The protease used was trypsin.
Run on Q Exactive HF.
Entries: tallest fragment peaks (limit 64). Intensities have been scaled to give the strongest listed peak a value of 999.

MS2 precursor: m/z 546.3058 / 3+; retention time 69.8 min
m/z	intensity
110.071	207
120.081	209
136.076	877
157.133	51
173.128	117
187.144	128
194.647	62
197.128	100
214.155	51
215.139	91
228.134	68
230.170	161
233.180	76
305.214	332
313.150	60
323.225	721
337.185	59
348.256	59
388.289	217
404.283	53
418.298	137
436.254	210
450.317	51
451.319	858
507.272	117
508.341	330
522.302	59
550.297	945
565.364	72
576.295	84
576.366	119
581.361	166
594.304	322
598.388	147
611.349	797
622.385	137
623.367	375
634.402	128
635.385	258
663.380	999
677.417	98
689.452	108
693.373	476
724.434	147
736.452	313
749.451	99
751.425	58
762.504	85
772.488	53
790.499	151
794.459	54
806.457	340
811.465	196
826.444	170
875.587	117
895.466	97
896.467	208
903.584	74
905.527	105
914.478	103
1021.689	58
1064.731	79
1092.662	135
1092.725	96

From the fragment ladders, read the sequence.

Precursor m/z 546.3058 at 3+ works out to 1635.896 Da neutral mass.

Stepping through the y ions from the C-terminus, beginning from water plus a proton (19.018):
y1 451.319: +432.301 = K(+304.21)
y2 611.349: +160.030 = C(+57.02)
y3 724.434: +113.085 = L/I
y4 811.465: +87.031 = S
From the final y ion to the full peptide (MH+): 825.44 = a gap, left open

b series, N-terminal end first, starting from the mass of a proton (1.007):
b1 436.254: +435.247 = M with the terminal +304.21
b2 550.297: +114.043 = N
b3 663.380: +113.083 = L/I
b4 826.444: +163.064 = Y

Peptide match (tmtpro)-MNLYSLC(cam)K(tmtpro); calc. mass 1635.897 Da. The ladders do not distinguish L from I.

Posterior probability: 0.99
Interpreted peaks: 136.08 -> Y immonium, 228.13 -> NL internal, 305.21 -> cleaved tag, 436.25 -> b1, 451.32 -> y1, 522.30 -> a2, 550.30 -> b2, 611.35 -> y2, 635.39 -> a3, 663.38 -> b3, 724.43 -> y3, 811.47 -> y4, 826.44 -> b4, 895.47 -> b5-H2O